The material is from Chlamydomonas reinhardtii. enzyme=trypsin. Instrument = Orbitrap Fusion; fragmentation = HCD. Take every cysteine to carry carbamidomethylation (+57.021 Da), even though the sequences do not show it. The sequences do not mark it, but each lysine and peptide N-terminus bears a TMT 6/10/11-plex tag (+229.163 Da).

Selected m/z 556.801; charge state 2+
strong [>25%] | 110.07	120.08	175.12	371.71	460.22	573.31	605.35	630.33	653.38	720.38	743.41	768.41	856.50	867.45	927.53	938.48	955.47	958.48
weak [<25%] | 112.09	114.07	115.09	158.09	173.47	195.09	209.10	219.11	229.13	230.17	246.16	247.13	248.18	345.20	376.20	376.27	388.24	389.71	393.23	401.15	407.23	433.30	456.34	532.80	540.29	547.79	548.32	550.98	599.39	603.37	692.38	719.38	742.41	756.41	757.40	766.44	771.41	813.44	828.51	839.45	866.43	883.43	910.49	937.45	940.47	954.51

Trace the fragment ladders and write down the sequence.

Neutral precursor mass: 1111.587 Da, from m/z 556.801 at charge 2+.

Reading the y ions from the C-terminus, with water plus a proton (19.018) as the start:
y1 175.12: +156.10 = R
y2 246.16: +71.04 = A
y3 393.23: +147.07 = F
y4 540.29: +147.06 = F
y5 653.38: +113.09 = L/I
y6 768.41: +115.03 = D
Spacing between the final y ion and MH+: 344.18 = D with the terminal +229.16

b series (read from the N-terminus; start 1.007, a proton):
b1 345.20: +344.19 = D with the terminal +229.16
b2 460.22: +115.02 = D
b3 573.31: +113.09 = L/I
b4 720.38: +147.07 = F
b5 867.45: +147.07 = F
b6 938.48: +71.03 = A
Going from the last b ion to the whole peptide (MH+ minus water): 156.10 = R

Spectrum assigned to DDLFFAR (calc. 1111.586 Da). The steps do not tell L from I, so the letters chosen there are not shown by the ladders.

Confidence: 99%
Ions assigned: b4 at 720.38, y5 at 653.38, y1 at 175.12, b2 at 460.22, b5 at 867.45, b3 at 573.31, imm F at 120.08, y6 at 768.41, b6 at 938.48, whole tag at 230.17, y2-NH3 at 229.13, b1 at 345.20, a5 at 839.45, a4 at 692.38, y1-NH3 at 158.09, y3-NH3 at 376.20, parent-H2O 2+ at 547.79, y3 at 393.23, y4 at 540.29, a6 at 910.49, imm R-NH3 at 112.09, y2 at 246.16, int(FA) at 219.11